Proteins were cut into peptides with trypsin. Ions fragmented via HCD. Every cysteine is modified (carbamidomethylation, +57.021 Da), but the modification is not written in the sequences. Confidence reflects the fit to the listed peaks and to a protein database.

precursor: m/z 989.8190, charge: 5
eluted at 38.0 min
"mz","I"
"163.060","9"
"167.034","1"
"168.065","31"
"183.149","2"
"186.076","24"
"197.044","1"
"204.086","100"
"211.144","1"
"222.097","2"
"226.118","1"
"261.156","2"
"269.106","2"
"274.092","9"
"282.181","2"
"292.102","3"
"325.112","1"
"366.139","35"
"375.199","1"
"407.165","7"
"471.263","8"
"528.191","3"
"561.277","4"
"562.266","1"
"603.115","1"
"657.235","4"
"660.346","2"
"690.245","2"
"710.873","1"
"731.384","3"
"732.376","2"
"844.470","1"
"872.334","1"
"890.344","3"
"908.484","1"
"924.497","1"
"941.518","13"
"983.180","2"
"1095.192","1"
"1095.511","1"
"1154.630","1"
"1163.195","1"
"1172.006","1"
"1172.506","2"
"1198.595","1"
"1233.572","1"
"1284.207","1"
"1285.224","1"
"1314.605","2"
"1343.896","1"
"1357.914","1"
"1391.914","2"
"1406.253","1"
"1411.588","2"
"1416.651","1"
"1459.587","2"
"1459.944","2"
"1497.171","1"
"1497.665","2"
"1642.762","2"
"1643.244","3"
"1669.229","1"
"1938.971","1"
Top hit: no reliable match